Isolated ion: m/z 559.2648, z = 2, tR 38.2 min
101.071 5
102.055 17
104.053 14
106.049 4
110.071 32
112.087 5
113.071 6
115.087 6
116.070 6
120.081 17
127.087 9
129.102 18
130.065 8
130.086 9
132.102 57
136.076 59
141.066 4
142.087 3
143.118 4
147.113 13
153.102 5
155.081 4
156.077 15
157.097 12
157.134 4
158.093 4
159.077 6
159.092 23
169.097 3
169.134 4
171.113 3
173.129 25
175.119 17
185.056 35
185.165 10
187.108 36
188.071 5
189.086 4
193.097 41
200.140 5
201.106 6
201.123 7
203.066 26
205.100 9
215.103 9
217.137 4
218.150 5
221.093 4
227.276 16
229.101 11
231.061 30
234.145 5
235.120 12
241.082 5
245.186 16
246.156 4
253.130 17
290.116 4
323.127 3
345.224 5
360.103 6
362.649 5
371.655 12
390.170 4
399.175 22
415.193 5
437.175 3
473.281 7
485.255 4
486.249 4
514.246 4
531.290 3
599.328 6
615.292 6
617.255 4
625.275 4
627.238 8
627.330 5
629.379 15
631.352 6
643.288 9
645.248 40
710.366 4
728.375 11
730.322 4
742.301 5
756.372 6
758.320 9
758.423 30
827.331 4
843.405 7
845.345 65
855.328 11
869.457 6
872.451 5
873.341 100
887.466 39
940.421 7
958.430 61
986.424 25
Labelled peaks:
| m/z | ion |
|---|---|
| 132.102 | y1 |
| 245.186 | y2 |
| 473.281 | y4 |
| 629.379 | y5 |
| 758.423 | y6 |
| 887.466 | y7 |
| 231.061 | b2 |
| 360.103 | b3 |
| 645.248 | b5 |
| 323.127 | b5++ |
| 742.301 | b6 |
| 371.655 | b6++ |
| 873.341 | b7 |
| 437.175 | b7++ |
| 986.424 | b8 |
| 869.457 | y7-H2O |
| 627.238 | b5-H2O |
| 362.649 | b6-H2O++ |
| 855.328 | b7-H2O |
| 203.066 | a2 |
| 617.255 | a5 |
| 845.345 | a7 |
| 958.430 | a8 |
| 415.193 | internal EER |
| 514.246 | internal ERPM |
| 102.055 | Imm-E |
| 104.053 | Imm-M |
| 112.087 | Imm-R-NH3 |
First choice: DDEERPMIL, confident
Error: +2.6 ppm; Matched intensity: 46%; Bonds covered: 7 of 8

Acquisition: The proteins had been digested by trypsin. Frag. method: HCD.